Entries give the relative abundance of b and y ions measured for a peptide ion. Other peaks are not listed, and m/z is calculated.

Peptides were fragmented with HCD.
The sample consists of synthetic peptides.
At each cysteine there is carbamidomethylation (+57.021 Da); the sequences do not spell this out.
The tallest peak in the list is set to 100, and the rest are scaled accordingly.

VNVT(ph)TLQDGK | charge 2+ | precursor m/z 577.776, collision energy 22
1055.4769: 18 <y9>
951.4183: 12 <b8>
941.4340: 72 <y8>
842.3655: 50 <y7>
836.3914: 8 <b7>
708.3328: 6 <b6>
661.3515: 26 <y6>
595.2487: 7 <b5>
560.3038: 33 <y5>
528.2421: 34 <y9(2+)>
494.2010: 4 <b4>
471.2206: 15 <y8(2+)>
447.2198: 25 <y4>
319.1612: 29 <y3>
313.1870: 35 <b3>
214.1186: 100 <b2>
204.1343: 22 <y2>
147.1128: 15 <y1>

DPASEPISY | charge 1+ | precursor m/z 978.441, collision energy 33
797.3676: 1 <b8>
710.3356: 3 <b7>
608.2926: 1 <y5>
597.2515: 10 <b6>
500.1987: 28 <b5>
479.2500: 75 <y4>
382.1973: 10 <y3>
371.1561: 47 <b4>
284.1241: 100 <b3>
269.1132: 74 <y2>
213.0870: 68 <b2>
182.0812: 14 <y1>

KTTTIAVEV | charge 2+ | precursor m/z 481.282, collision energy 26
844.4775: 70 <b8>
715.4349: 100 <b7>
616.3665: 76 <b6>
545.3293: 22 <b5>
432.2453: 3 <b4>
422.7424: 3 <b8(2+)>
417.2344: 3 <y4>
358.2211: 4 <b7(2+)>
346.1973: 6 <y3>
331.1976: 2 <b3>
308.6869: 8 <b6(2+)>
247.1288: 24 <y2>
230.1499: 1 <b2>
118.0863: 53 <y1>

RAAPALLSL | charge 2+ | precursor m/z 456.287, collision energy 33
780.4727: 7 <b8>
693.4406: 32 <b7>
580.3566: 100 <b6>
467.2725: 38 <b5>
390.7400: 2 <b8(2+)>
299.1826: 3 <b3>
219.1339: 47 <y2>
132.1019: 19 <y1>

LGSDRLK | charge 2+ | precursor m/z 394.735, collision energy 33
675.3784: 100 <y6>
618.3569: 26 <y5>
531.3250: 5 <y4>
529.2729: 7 <b5>
416.2980: 13 <y3>
338.1928: 8 <y6(2+)>
309.6821: 3 <y5(2+)>
260.1969: 5 <y2>
258.1448: 1 <b3>
171.1128: 9 <b2>
147.1128: 19 <y1>

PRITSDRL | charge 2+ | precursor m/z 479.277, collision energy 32
704.3937: 60 <y6>
670.3519: 100 <b6>
591.3097: 40 <y5>
430.7511: 20 <y7(2+)>
413.7301: 20 <b7(2+)>
288.2030: 60 <y2>
254.1611: 50 <b2>
132.1019: 60 <y1>

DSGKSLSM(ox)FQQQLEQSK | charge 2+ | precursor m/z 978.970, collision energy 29
1723.7955: 8 <b15>
1595.7369: 26 <b14>
1569.7577: 75 <y13>
1482.7257: 36 <y12>
1466.6945: 23 <b13>
1369.6416: 100 <y11>
1353.6104: 18 <b12>
1282.6096: 36 <y10>
1225.5518: 21 <b11>
1135.5742: 82 <y9>
1097.4932: 18 <b10>
988.5058: 48 <y8>
921.4567: 87 <y16(2+)>
905.9174: 8 <b16(2+)>
877.9407: 36 <y15(2+)>
860.4472: 54 <y7>
849.4300: 33 <y14(2+)>
822.3662: 20 <b8>
798.3721: 8 <b14(2+)>
733.8508: 10 <b13(2+)>
732.3887: 56 <y6>
677.3088: 16 <b12(2+)>
675.3308: 28 <b7>
613.2795: 5 <b11(2+)>
604.3301: 67 <y5>
588.2988: 72 <b6>
491.2460: 84 <y4>
475.2147: 64 <b5>
388.1827: 49 <b4>
362.2034: 69 <y3>
234.1448: 79 <y2>
203.0663: 8 <b2>
147.1128: 20 <y1>

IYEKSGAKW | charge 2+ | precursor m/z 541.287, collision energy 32
968.4836: 84 <y8>
877.4778: 21 <b8>
805.4203: 100 <y7>
749.3828: 23 <b7>
678.3457: 4 <b6>
676.3777: 45 <y6>
621.3243: 7 <b5>
548.2827: 34 <y5>
484.7455: 66 <y8(2+)>
461.2507: 12 <y4>
439.2425: 5 <b8(2+)>
406.1973: 7 <b3>
403.2138: 11 <y7(2+)>
338.6925: 3 <y6(2+)>
333.1921: 23 <y2>
277.1547: 43 <b2>
205.0972: 40 <y1>

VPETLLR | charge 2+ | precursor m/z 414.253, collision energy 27
728.4301: 13 <y6>
631.3774: 17 <y5>
502.3347: 16 <y4>
401.2871: 2 <y3>
364.7187: 100 <y6(2+)>
288.2030: 1 <y2>
197.1284: 3 <b2>
175.1190: 3 <y1>

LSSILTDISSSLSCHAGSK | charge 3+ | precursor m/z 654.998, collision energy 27
1449.6638: 4 <y14>
1348.6162: 4 <y13>
1233.5892: 5 <y12>
1120.5051: 25 <y11>
1033.4731: 12 <y10>
946.4411: 9 <y9>
925.4517: 40 <y18(2+)>
881.9356: 75 <y17(2+)>
859.4091: 6 <y8>
838.4196: 21 <y16(2+)>
781.8776: 100 <y15(2+)>
746.3250: 16 <y7>
730.3981: 3 <b7>
725.3356: 75 <y14(2+)>
674.8117: 19 <y13(2+)>
659.2930: 5 <y6>
617.2982: 13 <y12(2+)>
560.7562: 11 <y11(2+)>
517.2402: 3 <y10(2+)>
514.3235: 2 <b5>
499.2623: 3 <y5>
401.2395: 9 <b4>
373.6661: 1 <y7(2+)>
362.2034: 4 <y4>
291.1663: 4 <y3>
288.1554: 8 <b3>
201.1234: 32 <b2>
147.1128: 2 <y1>

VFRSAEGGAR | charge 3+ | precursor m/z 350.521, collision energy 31
647.3107: 10 <y7>
561.3143: 6 <b5>
490.2773: 2 <b4>
489.2416: 7 <y5>
475.7438: 100 <y9(2+)>
402.7036: 5 <b8(2+)>
402.2096: 19 <y8(2+)>
360.1990: 29 <y4>
303.1775: 5 <y3>
246.1561: 4 <y2>
175.1190: 30 <y1>
152.0924: 2 <y3(2+)>

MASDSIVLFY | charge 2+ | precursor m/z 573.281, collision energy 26
964.4808: 11 <b9>
817.4124: 40 <b8>
704.3284: 53 <b7>
605.2599: 14 <b6>
405.1439: 8 <b4>
329.1496: 87 <y2>
203.0849: 5 <b2>
182.0812: 100 <y1>

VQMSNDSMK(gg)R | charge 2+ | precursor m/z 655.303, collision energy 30
1082.4717: 100 <y8>
951.4313: 54 <y7>
864.3992: 16 <y6>
750.3563: 11 <y5>
635.3293: 15 <y4>
605.7688: 5 <y9(2+)>
548.2973: 5 <y3>
541.7395: 8 <y8(2+)>
476.2193: 4 <y7(2+)>
446.2068: 2 <b4>
432.7032: 2 <y6(2+)>
417.2568: 4 <y2>
359.1747: 7 <b3>
228.1343: 62 <b2>
175.1190: 7 <y1>

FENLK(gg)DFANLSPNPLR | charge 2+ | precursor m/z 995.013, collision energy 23
1604.7704: 13 <b13>
1485.7809: 28 <y12>
1393.6747: 48 <b11>
1306.6426: 68 <b10>
1243.6429: 66 <y11>
1193.5586: 25 <b9>
1128.6160: 29 <y10>
1079.5156: 27 <b8>
1008.4785: 26 <b7>
981.5476: 34 <y9>
910.5105: 40 <y8>
861.4101: 22 <b6>
856.9576: 67 <y14(2+)>
799.9361: 19 <y13(2+)>
796.4676: 19 <y7>
746.3832: 52 <b5>
683.3835: 100 <y6>
596.3515: 90 <y5>
504.2453: 17 <b4>
391.1612: 14 <b3>
385.2558: 17 <y3>
175.1190: 17 <y1>